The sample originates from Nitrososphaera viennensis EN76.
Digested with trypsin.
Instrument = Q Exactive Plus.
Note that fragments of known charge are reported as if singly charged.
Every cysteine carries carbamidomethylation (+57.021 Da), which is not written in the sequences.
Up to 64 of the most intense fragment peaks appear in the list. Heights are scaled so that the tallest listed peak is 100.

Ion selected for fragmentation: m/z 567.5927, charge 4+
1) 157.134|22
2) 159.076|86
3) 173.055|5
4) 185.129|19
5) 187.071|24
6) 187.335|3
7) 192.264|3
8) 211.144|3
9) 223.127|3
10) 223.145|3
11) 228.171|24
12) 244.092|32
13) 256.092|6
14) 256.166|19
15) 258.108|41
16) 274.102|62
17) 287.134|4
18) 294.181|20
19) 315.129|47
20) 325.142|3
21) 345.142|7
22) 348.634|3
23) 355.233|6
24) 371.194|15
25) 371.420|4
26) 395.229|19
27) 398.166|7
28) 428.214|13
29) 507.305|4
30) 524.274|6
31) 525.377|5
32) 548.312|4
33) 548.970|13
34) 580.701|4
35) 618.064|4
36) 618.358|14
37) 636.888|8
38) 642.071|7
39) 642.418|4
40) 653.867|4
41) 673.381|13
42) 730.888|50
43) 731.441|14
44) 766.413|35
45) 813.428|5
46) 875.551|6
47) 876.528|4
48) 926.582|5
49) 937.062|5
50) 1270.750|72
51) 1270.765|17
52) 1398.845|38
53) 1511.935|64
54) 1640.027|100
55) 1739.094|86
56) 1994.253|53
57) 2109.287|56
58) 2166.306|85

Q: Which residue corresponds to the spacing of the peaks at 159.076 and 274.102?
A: The gap equals 115.026 and corresponds to aspartate (D), which has a residue mass of 115.027.

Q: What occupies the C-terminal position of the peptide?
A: K, that is, lysine.

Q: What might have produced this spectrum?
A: TGDAAIVKIKPVRPLAIETFK
Estimated probability: 0.99
Also possible: nothing close

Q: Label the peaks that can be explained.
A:
* 157.134 = AI-CO internal
* 159.076 = b2
* 173.055 = GD internal
* 185.129 = AI internal
* 187.071 = DA internal
* 211.144 = PL internal
* 228.171 = VK internal
* 244.092 = GDA internal
* 256.092 = b3-H2O
* 256.166 = AAI internal
* 258.108 = DAA internal
* 274.102 = b3
* 294.181 = y2
* 315.129 = GDAA internal
* 345.142 = b4
* 355.233 = AAIV internal
* 371.194 = DAAI internal
* 395.229 = y3
* 398.166 = b5-H2O
* 524.274 = y4
* 618.064 = y16+++
* 926.582 = y16++
* 937.062 = b18++
* 1270.750 = y11
* 1398.845 = y12
* 1511.935 = y13
* 1640.027 = y14
* 1739.094 = y15
* 1994.253 = y18
* 2109.287 = y19
* 2166.306 = y20

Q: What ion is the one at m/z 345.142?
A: Assignment for m/z 345.142: b4, i.e. the first 4 residues (TGDA), charge 1+.

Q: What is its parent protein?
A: Elongation factor 1-alpha (ef1a, A0A060HQ54), residues 383 to 403.